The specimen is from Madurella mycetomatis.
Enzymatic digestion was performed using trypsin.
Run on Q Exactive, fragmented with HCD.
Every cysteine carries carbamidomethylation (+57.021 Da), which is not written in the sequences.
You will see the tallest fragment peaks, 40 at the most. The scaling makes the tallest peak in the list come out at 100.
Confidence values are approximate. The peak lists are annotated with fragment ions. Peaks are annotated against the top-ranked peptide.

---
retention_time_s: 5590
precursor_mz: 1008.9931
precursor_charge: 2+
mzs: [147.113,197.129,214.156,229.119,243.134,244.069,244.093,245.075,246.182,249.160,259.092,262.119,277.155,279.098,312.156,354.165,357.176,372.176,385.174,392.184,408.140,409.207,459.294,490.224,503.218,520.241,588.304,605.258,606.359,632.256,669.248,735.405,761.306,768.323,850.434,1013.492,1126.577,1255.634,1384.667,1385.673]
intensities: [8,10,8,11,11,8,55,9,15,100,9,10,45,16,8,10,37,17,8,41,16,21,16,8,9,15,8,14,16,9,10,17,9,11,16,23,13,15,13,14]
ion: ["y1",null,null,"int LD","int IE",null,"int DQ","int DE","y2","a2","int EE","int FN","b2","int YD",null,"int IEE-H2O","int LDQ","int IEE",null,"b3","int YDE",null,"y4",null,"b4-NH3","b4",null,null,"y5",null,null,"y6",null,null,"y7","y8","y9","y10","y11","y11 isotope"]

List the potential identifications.
YLDQIEELYDEFNVVK - 0.99

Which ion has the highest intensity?
At m/z 249.160: a2, corresponding to the first 2 residues (YL), charge 1+, minus CO.